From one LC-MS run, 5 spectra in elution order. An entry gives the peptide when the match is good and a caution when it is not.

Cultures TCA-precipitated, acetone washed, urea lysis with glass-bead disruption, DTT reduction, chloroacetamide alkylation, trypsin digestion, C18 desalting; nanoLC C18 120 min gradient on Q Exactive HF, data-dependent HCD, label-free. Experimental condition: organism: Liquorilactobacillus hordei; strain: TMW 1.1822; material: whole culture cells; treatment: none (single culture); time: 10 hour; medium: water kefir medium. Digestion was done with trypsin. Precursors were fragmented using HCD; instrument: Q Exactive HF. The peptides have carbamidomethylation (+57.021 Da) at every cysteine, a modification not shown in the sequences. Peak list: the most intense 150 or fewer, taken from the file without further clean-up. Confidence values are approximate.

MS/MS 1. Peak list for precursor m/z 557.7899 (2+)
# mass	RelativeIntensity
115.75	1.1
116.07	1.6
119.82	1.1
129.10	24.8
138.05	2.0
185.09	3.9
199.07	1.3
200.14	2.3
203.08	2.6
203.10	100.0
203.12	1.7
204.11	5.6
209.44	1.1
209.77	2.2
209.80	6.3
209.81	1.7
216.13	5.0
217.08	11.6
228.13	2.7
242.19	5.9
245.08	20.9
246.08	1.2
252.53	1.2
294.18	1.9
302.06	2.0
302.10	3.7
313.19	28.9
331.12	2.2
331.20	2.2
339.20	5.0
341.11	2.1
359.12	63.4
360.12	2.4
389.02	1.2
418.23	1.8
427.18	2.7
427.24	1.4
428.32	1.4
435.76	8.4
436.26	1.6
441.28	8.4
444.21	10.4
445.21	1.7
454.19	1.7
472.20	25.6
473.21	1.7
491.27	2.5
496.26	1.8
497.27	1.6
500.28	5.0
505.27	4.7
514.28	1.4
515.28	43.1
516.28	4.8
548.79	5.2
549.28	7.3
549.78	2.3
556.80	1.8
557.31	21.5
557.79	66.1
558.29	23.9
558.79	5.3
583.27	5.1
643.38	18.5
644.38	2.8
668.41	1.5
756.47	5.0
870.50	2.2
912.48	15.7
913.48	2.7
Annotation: no assignments
Top candidate: unidentified
Observed mass: 1113.565 Da

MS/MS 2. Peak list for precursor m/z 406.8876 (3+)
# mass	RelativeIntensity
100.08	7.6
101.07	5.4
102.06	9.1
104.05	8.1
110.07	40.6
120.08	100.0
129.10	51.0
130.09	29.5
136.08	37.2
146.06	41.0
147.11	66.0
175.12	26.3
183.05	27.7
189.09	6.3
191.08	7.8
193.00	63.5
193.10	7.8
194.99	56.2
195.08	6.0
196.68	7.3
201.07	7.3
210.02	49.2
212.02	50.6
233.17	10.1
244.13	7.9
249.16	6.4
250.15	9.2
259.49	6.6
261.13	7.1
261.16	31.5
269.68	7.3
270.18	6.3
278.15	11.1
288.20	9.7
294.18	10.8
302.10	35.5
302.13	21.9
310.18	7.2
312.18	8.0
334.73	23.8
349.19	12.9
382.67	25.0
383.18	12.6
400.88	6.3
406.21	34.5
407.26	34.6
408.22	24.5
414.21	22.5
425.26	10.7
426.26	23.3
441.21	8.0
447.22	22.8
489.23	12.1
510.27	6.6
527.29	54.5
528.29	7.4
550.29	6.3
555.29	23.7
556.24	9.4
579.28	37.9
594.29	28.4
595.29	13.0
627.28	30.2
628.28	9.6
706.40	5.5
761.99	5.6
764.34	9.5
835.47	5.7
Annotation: 147.11 is y(1), 278.15 is y(2), 349.19 is y(3), 579.28 is y(5), 414.21 is b(3), 527.29 is b(4), 129.10 is y(1)-18, 130.09 is y(1)-17, 261.13 is y(2)-17, 312.18 is b(5)-17^2, 101.07 is a(1), 400.88 is precursor-18^3, 302.13 is internal TEA, 102.06 is imm(E), 104.05 is imm(M), 528.29 is b(4) iso1
Top candidate: QREILTEAMK (fairly high, 95%)
PTMs: none
Observed mass: 1217.641 Da

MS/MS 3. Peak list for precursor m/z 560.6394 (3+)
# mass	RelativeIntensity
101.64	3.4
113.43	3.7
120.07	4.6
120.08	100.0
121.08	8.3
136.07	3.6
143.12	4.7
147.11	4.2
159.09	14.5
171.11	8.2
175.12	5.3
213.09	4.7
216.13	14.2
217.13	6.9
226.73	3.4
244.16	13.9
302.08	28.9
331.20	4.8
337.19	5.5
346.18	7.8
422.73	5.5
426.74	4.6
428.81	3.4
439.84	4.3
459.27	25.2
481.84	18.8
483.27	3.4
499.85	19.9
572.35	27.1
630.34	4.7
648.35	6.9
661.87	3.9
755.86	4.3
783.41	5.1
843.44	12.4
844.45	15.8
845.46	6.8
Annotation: no assignments
Top candidate: unassigned
Observed mass: 1678.896 Da

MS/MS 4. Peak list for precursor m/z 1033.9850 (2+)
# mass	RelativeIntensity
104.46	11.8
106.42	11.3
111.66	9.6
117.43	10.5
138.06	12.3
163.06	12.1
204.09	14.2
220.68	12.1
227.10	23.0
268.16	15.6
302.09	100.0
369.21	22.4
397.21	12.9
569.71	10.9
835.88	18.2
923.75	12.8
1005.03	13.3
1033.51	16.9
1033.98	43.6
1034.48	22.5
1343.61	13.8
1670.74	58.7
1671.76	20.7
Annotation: 1343.61 is y(11), 1670.74 is y(14), 835.88 is y(14)^2, 268.16 is b(3), 397.21 is b(4), 369.21 is a(4), 1033.98 is precursor^2, 1034.48 is precursor^2 iso1
Top candidate: LGPEPTETDFDLENFTNK (low, 60%); or another sequence or form (low, 40%)
Observed mass: 2065.955 Da

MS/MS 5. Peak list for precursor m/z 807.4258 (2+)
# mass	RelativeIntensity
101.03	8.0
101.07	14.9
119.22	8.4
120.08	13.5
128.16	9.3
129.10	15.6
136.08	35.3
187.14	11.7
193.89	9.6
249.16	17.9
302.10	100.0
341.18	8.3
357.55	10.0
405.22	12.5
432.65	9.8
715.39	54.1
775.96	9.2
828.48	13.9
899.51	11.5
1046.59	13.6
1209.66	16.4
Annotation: 715.39 is y(6), 828.48 is y(7), 899.51 is y(8), 1046.59 is y(9), 1209.66 is y(10), 405.22 is b(3), 129.10 is y(1)-18, 249.16 is a(2), 101.07 is imm(Q), 120.08 is imm(F), 136.08 is imm(Y)
Top candidate: YLQYFALPELQTK (fairly high, 90%)
PTMs: none
Observed mass: 1612.837 Da